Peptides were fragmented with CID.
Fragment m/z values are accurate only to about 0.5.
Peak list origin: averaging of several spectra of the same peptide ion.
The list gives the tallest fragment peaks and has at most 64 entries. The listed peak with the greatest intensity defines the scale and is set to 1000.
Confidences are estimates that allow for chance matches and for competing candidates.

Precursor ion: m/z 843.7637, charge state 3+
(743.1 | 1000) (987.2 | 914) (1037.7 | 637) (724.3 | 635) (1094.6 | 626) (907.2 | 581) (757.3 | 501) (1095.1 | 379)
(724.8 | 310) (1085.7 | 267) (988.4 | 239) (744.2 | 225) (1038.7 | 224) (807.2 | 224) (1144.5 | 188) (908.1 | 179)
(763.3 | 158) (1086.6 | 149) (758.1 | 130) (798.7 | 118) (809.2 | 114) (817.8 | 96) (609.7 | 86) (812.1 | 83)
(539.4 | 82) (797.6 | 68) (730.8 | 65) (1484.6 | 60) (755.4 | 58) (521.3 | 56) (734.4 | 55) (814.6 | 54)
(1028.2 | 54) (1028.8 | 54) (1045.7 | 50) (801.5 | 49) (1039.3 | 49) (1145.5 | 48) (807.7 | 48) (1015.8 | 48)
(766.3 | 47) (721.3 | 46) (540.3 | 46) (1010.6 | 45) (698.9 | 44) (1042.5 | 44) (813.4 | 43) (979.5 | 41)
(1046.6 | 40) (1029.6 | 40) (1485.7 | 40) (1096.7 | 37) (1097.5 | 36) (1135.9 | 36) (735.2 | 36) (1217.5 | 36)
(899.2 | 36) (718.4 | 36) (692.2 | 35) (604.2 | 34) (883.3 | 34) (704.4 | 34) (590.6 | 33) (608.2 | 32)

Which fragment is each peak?
y(4) at 604.2; y(10) at 1217.5; y(10) 2+ at 609.7; y(13) 2+ +PGL at 743.1; y(14) 2+ +Q at 807.2; y(17) 2+ +C(cam)LS at 987.2; y(18) 2+ +T at 1037.7; y(19) 2+ +N at 1094.6; y(20) 2+ +V at 1144.5; y(20) 3+ at 763.3; b(20) 2+ at 1096.7; y(19)-H2O 2+ at 1085.7; b(5)-H2O at 539.4; y(16) 2+ or b(17) 2+ at 907.2

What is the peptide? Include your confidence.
{"ELVNTC(cam)LSQPGLTTGQLLEHYR": 0.99}

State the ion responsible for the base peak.
What appears at m/z 743.1 is y(13) 2+, namely the last 13 residues (PGLTTGQLLEHYR), charge 2+.

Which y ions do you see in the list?
y4, y10, y13, y14, y17, y18, y19 and y20.